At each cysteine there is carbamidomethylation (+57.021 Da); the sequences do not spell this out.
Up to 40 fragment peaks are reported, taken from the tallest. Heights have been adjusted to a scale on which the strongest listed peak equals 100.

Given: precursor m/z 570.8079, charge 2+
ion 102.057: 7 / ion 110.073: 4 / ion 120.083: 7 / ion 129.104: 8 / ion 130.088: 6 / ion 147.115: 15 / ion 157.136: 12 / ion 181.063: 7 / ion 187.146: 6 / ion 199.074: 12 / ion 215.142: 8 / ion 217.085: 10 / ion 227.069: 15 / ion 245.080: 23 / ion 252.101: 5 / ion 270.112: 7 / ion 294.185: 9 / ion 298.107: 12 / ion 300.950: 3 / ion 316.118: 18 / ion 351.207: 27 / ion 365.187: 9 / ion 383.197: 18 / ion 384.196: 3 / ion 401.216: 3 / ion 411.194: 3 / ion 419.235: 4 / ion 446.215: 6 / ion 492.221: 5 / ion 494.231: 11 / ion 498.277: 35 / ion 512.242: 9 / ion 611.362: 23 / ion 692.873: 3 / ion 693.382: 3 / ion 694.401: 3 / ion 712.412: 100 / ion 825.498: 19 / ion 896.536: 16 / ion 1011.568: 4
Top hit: EDAITLFGFK - 0.99
Elemental formula: C54H81N11O16; Calculated monoisotopic mass: 1139.5863 Da; Precursor error: +13.1 ppm; Bond coverage: 9 of 9
Peak labels: a1 (102.057), immonium F (120.083), y1-H2O (129.104), y1-NH3 (130.088), y1 (147.115), internal-IT-CO (187.146), internal-IT (215.142), a2 (217.085), b2-H2O (227.069), b2 (245.080), y2 (294.185), b3-H2O (298.107), b3 (316.118), y3 (351.207), b4-H2O (411.194), internal-TLFG (419.235), y4 (498.277), b5-H2O (512.242), y5 (611.362), y6-H2O (694.401), y6 (712.412), y7 (825.498), y8 (896.536), y9 (1011.568)

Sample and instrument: Protease: trypsin. Fragmentation by HCD; spectra measured on Q Exactive HF-X.